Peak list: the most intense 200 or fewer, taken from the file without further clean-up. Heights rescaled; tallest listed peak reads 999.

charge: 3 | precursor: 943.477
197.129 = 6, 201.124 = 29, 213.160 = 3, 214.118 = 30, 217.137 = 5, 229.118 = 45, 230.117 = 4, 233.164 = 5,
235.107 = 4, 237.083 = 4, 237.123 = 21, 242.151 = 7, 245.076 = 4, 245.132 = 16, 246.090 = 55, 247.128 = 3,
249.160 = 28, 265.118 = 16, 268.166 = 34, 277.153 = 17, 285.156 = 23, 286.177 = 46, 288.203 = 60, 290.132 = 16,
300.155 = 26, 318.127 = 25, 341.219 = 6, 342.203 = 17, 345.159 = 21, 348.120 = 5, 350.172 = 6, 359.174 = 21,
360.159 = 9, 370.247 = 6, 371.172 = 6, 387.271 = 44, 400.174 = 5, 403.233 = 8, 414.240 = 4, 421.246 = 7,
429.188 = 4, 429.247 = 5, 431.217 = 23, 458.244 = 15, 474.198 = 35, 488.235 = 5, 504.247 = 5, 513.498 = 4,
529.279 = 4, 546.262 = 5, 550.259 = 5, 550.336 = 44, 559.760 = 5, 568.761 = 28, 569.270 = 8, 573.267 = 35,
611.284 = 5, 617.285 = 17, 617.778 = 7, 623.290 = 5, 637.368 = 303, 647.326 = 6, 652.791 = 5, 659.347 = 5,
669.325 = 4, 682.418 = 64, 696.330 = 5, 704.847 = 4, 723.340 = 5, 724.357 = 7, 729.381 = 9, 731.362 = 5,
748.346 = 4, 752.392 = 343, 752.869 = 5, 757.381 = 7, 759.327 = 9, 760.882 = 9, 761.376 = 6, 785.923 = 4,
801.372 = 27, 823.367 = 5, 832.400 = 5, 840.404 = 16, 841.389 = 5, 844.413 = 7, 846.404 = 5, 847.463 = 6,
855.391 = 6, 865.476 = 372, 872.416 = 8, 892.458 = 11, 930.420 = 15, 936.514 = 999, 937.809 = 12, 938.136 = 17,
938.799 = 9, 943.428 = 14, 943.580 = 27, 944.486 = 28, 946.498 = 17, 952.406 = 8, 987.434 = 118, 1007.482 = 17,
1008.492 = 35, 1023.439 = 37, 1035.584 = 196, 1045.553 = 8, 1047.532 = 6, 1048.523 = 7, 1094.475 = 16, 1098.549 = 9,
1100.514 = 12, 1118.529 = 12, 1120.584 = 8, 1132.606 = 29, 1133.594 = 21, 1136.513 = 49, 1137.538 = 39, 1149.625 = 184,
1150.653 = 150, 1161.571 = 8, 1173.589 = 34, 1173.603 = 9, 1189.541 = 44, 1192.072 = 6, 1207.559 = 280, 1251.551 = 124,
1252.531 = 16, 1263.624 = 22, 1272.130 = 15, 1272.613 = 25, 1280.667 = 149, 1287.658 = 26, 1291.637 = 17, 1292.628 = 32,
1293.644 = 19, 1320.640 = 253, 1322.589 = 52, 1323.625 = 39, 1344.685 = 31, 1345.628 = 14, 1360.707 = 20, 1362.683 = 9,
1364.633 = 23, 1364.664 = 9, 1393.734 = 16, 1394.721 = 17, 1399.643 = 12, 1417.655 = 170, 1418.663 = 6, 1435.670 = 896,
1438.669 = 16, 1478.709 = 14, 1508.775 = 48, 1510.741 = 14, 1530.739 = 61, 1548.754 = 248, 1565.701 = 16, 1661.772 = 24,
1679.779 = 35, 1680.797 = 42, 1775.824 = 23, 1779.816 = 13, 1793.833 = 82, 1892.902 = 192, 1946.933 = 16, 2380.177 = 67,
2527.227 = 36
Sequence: LATYGETRDEAIDLMNVALDSYVIR (99%)
Chemical formula: C123H198N32O42S
Cleavages seen: 18 of 24
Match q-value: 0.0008
Protein: Propionyl-CoA carboxylase alpha chain, mitochondrial (NEMVEDRAFT_v1g171935, A7SLP5)
Organism: Nematostella vectensis
Stretches of unproven order: L1-T3, G5-R8, I24-R25
Marked peaks:
mz,ion
936.51,y8
1435.67,b13
865.48,y7
752.39,y6
637.37,y5
1207.56,b11
1320.64,b12
1548.75,b14
1035.58,y9
1892.90,b17
1149.63,y10
1417.66,b13-18
1280.67,y11
1793.83,b16
2380.18,y21
1530.74,b14-18
288.20,y2
246.09,int MN
1136.51,b10
1508.78,y13
286.18,b3
229.12,int ID
387.27,y3
1189.54,b11-18
550.34,y4
474.20,int DLMN
1679.78,b15
268.17,b3-18
214.12,int NV
1132.61,y10-17
201.12,int ID-28
568.76,b10^2+
300.16,int AID
1661.77,b15-18
1775.82,b16-18
285.16,int NVA
345.16,int MNV
237.12,int TY-28
359.17,int LMN
342.20,int IDL
1007.48,b9
840.40,b15^2+
245.13,int LM
265.12,int TY
458.24,int LMNV
1272.13,y22^2+
892.46,b8
360.16,int DLM
350.17,int SYV
1418.66,b13-18 13C
370.25,y3-17
847.46,y7-18
559.76,b10-18^2+
217.14,int LM-28
504.25,b9^2+
245.08,int DE
213.16,int VI

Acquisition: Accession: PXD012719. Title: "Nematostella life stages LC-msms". The origin of the sample is Nematostella vectensis. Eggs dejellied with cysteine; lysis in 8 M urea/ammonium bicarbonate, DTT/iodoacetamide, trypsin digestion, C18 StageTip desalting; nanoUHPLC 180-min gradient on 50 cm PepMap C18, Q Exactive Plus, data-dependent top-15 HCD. Proteolysis: trypsin. Fragment peaks have been charge-reduced to 1+ wherever their charge could be determined.